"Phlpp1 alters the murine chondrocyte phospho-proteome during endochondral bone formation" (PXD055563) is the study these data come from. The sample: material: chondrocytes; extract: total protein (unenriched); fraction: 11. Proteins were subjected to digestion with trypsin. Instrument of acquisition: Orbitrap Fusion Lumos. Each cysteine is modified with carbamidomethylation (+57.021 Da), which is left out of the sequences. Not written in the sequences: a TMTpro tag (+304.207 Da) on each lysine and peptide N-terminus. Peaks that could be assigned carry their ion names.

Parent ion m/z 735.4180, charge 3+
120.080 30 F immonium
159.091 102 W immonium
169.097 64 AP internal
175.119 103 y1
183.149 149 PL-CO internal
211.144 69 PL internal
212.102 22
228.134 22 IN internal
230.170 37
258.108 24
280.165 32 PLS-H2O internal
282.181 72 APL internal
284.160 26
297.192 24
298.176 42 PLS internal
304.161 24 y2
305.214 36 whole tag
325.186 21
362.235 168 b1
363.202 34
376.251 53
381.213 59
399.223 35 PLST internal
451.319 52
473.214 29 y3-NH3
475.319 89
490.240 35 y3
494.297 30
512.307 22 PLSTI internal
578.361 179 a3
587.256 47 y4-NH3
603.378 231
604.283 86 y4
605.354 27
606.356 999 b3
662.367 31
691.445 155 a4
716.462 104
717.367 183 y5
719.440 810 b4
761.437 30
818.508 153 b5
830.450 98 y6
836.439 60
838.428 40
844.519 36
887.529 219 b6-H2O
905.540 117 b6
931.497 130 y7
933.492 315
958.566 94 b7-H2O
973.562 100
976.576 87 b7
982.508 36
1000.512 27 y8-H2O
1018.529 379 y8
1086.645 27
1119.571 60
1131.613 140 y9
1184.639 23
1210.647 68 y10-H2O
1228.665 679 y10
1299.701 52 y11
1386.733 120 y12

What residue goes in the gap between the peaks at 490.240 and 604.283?
The difference is 114.043, which corresponds to asparagine (N), residue mass 114.043.

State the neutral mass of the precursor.
With 1.00728 as the proton mass, (m/z − 1.00728) × 3 = 2203.232 Da.

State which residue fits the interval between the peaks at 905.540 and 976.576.
The match is alanine (A): gap 71.036, residue mass 71.037.

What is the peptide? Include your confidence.
GPFLVSAPLSTIINWER
Confidence: secure
Could also be: none found

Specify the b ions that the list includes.
b1, b3, b4, b5, b6 and b7.

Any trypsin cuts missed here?
None were missed.

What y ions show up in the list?
y1, y2, y3, y4, y5, y6, y7, y8, y9, y10, y11 and y12.

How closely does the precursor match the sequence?
The theoretical m/z is 735.4181, which gives an error of -0.2 ppm.